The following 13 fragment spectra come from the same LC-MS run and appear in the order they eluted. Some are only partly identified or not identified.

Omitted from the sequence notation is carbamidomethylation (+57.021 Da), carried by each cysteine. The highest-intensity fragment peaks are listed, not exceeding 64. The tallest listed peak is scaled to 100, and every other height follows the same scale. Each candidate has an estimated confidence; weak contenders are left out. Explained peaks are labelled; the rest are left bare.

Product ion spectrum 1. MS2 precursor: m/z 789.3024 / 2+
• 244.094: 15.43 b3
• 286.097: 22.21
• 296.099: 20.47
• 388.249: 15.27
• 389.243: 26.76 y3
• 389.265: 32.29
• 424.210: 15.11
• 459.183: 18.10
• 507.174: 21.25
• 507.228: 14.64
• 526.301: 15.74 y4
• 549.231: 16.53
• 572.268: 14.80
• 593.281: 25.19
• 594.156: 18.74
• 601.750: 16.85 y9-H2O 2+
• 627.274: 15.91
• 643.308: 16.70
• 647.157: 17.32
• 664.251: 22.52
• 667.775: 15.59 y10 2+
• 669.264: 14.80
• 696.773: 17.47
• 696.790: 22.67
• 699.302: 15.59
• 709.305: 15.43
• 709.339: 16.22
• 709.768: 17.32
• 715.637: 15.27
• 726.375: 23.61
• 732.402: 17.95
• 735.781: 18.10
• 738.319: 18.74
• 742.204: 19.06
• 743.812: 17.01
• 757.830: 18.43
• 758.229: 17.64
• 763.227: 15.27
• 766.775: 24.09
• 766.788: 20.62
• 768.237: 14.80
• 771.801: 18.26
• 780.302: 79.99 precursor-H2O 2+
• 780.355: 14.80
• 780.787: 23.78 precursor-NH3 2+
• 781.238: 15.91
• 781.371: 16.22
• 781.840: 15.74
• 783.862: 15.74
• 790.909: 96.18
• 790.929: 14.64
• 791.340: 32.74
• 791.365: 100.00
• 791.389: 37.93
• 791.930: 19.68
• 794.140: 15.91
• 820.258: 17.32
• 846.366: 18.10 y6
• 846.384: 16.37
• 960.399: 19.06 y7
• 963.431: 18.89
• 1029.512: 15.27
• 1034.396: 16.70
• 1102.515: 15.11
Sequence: EGGNEMNCCHTLR (40%) / something unlisted (60%)

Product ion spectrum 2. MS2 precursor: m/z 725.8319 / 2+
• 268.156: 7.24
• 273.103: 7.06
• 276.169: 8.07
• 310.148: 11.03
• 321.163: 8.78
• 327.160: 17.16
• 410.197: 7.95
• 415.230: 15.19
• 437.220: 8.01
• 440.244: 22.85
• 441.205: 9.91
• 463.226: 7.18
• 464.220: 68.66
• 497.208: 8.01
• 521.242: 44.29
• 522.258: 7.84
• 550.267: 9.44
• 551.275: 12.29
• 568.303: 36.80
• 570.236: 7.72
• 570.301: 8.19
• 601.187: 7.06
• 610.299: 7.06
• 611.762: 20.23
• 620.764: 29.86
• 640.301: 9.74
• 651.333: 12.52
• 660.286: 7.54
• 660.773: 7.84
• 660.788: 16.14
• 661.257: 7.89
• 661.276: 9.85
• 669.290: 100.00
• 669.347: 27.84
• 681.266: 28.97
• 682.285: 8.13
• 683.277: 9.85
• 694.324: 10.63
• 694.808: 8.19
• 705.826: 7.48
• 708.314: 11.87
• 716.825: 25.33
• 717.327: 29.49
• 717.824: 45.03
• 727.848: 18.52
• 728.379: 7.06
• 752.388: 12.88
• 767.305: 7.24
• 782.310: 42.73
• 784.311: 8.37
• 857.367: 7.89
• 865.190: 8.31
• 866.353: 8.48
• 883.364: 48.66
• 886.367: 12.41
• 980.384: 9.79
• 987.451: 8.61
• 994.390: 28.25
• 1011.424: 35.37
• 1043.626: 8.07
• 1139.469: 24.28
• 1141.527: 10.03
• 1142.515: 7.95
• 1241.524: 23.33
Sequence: no peptide assigned

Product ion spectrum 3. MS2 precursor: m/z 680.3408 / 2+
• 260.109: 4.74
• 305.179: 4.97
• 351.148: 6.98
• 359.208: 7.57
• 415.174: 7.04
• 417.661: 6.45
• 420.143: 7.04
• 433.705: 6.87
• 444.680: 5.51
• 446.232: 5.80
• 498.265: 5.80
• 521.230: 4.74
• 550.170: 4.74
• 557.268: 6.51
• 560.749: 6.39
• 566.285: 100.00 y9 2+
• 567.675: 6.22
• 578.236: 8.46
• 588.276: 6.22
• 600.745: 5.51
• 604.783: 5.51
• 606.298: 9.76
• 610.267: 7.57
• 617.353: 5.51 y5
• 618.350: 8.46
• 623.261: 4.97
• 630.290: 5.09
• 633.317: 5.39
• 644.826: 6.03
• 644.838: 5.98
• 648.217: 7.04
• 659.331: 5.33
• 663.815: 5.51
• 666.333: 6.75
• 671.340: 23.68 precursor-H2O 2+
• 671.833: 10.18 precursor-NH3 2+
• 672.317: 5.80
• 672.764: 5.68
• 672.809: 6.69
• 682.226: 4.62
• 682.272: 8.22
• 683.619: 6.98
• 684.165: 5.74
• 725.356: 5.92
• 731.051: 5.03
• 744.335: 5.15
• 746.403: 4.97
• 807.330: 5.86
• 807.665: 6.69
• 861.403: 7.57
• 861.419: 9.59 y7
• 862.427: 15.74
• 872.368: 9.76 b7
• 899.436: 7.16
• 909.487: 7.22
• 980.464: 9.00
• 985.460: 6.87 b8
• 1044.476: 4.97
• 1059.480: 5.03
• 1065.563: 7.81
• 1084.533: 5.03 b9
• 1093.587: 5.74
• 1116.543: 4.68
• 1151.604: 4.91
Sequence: IDNREDELVTR (70%) / something unlisted (30%)

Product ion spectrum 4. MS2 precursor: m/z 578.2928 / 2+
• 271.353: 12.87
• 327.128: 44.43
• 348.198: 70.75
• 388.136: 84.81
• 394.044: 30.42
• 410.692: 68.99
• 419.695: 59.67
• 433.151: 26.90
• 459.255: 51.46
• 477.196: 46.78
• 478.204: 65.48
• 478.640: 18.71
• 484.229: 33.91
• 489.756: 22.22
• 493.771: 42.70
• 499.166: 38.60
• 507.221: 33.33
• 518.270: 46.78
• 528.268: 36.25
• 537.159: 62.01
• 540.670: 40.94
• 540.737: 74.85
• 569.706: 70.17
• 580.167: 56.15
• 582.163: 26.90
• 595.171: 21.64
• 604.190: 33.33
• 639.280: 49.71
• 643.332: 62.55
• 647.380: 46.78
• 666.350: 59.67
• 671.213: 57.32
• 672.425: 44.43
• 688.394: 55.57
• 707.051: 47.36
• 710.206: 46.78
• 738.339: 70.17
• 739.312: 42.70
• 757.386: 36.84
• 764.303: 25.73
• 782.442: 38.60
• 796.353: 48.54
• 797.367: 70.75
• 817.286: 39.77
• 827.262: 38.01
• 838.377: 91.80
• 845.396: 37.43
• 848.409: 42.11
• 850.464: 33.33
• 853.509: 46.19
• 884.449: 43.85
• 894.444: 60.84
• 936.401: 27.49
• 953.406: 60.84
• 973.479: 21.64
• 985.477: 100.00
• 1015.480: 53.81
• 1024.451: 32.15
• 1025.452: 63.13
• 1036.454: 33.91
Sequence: no confident match

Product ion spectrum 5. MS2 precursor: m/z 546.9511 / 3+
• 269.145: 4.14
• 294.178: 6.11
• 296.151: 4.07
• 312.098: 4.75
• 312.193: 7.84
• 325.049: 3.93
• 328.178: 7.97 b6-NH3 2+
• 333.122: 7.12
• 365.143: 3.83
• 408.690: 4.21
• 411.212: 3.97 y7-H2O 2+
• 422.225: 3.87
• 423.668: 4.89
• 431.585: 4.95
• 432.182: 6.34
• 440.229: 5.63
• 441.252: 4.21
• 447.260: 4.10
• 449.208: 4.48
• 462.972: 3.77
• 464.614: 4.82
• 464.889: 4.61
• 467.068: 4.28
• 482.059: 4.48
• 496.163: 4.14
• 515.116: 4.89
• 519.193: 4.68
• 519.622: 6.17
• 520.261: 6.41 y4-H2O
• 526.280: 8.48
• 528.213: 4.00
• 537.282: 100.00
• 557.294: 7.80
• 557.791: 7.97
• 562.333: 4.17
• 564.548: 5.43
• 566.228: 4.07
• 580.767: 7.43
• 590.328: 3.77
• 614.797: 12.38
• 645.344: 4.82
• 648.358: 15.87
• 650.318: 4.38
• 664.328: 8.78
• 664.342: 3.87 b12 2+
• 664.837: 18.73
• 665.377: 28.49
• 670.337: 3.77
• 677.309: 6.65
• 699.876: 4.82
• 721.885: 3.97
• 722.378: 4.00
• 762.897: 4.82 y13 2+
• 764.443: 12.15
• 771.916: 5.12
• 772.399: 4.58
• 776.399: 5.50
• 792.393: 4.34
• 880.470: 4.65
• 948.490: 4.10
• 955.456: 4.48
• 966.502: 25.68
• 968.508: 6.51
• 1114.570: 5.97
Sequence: NLKTSQQTTVPEHR (40%) / SFFQVSSLFRHQR (5%) / something unlisted (55%)
Another sequence also explains some of the peaks.

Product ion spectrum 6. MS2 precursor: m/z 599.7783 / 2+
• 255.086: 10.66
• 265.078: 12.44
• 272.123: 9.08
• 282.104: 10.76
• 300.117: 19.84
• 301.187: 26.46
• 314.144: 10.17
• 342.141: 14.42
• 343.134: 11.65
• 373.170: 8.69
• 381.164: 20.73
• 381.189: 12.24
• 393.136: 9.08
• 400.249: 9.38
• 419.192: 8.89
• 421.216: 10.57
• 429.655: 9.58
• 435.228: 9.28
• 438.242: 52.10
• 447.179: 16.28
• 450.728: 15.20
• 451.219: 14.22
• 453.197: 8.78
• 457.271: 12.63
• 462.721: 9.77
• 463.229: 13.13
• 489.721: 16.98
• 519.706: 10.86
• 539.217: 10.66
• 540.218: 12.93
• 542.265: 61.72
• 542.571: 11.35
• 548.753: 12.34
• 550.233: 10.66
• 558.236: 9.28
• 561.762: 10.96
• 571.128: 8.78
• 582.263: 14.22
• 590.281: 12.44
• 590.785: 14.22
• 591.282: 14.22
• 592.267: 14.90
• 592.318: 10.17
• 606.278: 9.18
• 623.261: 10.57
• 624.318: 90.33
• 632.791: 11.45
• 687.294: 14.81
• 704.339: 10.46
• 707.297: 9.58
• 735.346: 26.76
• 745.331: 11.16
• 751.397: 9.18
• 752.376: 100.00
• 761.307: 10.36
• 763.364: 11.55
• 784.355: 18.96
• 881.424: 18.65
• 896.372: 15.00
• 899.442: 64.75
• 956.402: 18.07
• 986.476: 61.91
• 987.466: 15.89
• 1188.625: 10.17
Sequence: unknown

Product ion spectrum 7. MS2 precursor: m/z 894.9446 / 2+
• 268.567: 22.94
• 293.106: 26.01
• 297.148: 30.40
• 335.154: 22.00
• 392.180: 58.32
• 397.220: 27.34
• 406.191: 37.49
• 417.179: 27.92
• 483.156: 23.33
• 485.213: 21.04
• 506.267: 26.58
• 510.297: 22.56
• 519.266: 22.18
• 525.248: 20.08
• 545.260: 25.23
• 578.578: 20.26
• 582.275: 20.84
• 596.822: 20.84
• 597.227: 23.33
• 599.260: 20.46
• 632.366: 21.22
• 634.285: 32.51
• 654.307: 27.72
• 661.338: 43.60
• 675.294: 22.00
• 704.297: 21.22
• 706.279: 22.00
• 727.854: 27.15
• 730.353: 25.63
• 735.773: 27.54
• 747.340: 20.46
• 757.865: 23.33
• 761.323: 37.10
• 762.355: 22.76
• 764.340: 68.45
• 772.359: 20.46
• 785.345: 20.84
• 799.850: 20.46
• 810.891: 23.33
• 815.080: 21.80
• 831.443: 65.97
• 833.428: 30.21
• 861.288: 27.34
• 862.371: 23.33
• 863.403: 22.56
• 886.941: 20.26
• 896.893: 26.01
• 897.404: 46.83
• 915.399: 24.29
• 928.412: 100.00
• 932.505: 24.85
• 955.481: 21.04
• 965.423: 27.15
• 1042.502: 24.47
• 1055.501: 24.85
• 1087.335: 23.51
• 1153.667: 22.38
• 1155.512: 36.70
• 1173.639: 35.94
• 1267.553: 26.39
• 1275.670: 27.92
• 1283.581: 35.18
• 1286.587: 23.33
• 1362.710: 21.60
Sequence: unknown

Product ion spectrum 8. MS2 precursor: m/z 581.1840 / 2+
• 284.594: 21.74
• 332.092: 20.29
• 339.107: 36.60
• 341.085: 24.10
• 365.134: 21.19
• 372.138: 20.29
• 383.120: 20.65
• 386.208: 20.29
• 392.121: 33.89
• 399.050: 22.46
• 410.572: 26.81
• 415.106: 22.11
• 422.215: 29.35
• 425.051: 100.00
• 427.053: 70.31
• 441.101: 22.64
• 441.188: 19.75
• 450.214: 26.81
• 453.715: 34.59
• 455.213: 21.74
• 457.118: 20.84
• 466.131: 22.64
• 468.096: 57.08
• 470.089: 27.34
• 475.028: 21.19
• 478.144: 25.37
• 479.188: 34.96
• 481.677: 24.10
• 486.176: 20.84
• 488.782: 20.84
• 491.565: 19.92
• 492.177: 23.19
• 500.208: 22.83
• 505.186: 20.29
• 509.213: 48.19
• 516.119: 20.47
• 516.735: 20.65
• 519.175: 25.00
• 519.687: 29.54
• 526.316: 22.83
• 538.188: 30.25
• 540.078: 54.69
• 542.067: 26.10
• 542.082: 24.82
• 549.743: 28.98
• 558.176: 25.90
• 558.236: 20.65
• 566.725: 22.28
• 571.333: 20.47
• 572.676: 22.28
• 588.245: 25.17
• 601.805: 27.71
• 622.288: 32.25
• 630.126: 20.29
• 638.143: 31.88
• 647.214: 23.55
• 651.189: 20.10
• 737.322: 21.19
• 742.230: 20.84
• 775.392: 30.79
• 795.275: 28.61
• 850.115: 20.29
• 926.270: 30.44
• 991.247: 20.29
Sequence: no peptide assigned

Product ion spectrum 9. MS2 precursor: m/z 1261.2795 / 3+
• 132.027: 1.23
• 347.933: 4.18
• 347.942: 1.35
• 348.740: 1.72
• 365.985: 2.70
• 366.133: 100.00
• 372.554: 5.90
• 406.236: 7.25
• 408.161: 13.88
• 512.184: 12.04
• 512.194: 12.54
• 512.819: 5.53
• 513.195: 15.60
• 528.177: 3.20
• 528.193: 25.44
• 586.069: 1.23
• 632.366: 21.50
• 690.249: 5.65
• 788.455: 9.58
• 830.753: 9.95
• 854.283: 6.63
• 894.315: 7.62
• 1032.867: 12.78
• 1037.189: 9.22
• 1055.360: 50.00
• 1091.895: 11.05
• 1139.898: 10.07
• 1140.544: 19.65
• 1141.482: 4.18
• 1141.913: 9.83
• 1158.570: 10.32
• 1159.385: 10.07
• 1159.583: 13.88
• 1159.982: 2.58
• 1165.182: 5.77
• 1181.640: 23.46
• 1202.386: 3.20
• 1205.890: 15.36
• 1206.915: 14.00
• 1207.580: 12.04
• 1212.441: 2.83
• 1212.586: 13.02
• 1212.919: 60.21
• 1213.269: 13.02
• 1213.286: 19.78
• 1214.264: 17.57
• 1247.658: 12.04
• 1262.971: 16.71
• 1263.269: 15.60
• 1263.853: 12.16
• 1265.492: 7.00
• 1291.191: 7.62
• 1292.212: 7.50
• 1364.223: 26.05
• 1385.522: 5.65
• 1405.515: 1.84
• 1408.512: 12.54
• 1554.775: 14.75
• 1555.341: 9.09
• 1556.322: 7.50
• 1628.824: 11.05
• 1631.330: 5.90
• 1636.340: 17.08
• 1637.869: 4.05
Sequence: no peptide assigned

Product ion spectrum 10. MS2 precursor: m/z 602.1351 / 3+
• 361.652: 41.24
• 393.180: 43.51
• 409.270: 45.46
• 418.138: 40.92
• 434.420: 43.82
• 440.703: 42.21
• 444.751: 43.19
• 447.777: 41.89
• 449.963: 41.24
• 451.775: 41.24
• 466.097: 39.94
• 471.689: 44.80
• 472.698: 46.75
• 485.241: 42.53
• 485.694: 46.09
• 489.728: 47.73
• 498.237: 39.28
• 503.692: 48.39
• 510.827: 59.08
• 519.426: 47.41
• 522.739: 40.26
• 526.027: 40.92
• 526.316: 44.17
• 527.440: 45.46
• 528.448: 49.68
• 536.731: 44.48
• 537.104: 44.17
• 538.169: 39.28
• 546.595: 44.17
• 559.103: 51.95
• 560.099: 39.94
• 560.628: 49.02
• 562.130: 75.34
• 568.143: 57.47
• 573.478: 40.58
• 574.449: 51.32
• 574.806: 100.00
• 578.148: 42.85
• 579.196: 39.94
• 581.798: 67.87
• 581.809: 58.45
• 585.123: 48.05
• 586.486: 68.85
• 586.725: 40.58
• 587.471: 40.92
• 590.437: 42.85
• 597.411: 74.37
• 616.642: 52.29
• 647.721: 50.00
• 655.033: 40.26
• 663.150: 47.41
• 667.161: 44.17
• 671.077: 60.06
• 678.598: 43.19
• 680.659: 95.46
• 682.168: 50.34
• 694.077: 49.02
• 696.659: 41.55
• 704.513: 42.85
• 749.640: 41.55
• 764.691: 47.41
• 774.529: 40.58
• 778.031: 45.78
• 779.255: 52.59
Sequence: no peptide assigned

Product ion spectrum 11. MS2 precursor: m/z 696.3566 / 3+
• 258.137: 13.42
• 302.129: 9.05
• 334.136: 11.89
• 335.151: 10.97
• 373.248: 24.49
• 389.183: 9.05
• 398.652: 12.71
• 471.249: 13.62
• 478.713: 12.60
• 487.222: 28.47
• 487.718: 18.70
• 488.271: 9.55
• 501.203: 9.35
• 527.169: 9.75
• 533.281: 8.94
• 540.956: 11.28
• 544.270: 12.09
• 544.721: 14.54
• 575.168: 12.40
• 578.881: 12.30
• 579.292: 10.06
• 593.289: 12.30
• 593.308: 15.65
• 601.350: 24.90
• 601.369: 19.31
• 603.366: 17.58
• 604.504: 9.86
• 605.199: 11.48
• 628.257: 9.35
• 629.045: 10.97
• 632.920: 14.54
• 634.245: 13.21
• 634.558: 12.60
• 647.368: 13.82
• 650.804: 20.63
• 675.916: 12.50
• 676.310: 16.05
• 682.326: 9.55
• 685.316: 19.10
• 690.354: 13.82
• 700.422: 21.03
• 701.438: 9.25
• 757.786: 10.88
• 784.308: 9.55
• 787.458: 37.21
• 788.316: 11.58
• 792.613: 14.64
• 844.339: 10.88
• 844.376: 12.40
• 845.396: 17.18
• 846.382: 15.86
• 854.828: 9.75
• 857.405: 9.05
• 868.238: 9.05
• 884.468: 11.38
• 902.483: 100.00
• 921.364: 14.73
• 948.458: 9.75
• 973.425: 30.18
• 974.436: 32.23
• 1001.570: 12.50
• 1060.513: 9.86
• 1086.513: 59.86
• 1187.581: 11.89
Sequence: no confident match

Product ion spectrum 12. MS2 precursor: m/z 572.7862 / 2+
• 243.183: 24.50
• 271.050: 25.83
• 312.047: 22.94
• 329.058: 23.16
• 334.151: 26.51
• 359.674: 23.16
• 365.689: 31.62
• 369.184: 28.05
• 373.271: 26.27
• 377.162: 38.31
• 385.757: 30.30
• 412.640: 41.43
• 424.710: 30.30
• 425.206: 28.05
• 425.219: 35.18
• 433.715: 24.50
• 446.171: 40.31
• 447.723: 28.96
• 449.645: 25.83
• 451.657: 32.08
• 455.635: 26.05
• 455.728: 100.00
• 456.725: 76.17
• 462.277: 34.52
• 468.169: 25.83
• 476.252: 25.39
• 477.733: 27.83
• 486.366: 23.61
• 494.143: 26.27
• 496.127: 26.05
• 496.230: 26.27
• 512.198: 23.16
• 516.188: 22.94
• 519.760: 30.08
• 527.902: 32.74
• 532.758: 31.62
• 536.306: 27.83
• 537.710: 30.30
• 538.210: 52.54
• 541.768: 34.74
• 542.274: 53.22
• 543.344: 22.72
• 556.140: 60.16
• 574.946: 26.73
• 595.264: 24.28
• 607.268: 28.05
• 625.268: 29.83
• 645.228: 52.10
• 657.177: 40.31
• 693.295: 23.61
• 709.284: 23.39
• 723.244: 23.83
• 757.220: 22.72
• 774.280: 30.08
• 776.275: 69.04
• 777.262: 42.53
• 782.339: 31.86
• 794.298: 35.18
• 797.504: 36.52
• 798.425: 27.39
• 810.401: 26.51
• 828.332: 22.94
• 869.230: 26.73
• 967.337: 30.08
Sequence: no confident match

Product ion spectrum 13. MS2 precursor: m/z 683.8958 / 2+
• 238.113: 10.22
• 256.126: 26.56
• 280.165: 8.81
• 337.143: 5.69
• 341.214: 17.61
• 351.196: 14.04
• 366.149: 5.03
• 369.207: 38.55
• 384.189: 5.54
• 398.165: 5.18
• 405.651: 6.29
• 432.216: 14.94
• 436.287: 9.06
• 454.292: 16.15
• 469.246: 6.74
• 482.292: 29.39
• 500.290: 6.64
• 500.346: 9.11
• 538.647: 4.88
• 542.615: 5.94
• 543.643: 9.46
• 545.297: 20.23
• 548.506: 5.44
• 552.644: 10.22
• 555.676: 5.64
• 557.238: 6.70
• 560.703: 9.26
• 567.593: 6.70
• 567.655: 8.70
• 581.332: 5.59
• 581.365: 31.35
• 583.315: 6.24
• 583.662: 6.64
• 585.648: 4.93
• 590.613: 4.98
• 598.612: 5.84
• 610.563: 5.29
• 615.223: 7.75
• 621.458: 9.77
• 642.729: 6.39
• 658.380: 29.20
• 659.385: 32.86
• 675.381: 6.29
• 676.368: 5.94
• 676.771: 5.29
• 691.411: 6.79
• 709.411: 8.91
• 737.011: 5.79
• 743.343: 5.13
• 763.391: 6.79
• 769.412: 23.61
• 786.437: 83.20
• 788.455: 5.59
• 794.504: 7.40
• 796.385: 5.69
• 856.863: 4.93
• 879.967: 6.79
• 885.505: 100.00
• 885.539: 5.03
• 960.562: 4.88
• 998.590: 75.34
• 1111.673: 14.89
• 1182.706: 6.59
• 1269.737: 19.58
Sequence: unidentified

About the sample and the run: Sample conditions: organism: Macaca fascicularis; material: sperm. The protein sample was treated with trypsin for digestion. MS/MS acquired on timsTOF Pro.